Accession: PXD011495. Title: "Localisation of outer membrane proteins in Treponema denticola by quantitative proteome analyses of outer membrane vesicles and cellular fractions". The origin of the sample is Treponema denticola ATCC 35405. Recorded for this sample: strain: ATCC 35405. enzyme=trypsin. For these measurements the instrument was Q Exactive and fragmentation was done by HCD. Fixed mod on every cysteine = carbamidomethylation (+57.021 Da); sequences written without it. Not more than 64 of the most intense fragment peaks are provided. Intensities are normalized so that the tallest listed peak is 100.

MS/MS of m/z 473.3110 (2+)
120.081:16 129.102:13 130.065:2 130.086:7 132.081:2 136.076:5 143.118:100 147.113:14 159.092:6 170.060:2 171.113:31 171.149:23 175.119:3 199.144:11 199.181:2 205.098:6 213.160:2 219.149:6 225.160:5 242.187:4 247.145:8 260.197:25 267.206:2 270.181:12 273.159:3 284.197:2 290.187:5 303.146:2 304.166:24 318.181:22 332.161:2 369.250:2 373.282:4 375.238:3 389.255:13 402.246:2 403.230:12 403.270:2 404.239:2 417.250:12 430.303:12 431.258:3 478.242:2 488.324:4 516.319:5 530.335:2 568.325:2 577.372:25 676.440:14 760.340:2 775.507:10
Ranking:
1. GIVVFGIIK [99%]
Modifications: none
Chemical formula: C47H80N10O10
Calculated mass: 944.6059 Da
Cleavages seen: 7 of 8
Source protein: Long-chain-fatty-acid--CoA ligase, putative (TDE_0942, Q73P57)
Observed mass: 944.607 Da
Stretches of unproven order: G1-I2
Matched peaks:
120.081 16 imm F
129.102 13 y1-H2O
130.065 2 unknown
130.086 7 y1-NH3
132.081 2 unknown
136.076 5 unknown
143.118 100 a2
147.113 14 y1
159.092 6 unknown
170.060 2 unknown
171.113 31 b2
171.149 23 internal-VV-CO
175.119 3 unknown
199.144 11 internal-VV
199.181 2 unknown
205.098 6 internal-FG
213.160 2 internal-IV
219.149 6 internal-VF-CO
225.160 5 unknown
242.187 4 a3
247.145 8 internal-VF
260.197 25 y2
267.206 2 unknown
270.181 12 b3
273.159 3 unknown
284.197 2 internal-GII
290.187 5 unknown
303.146 2 unknown
304.166 24 internal-VFG
318.181 22 internal-FGI
332.161 2 unknown
369.250 2 b4
373.282 4 y3
375.238 3 unknown
389.255 13 unknown
402.246 2 unknown
403.230 12 unknown
403.270 2 unknown
404.239 2 unknown
417.250 12 internal-VFGI
430.303 12 y4
431.258 3 unknown
478.242 2 unknown
488.324 4 a5
516.319 5 b5
530.335 2 unknown
568.325 2 unknown
577.372 25 y5
676.440 14 y6
760.340 2 unknown
775.507 10 y7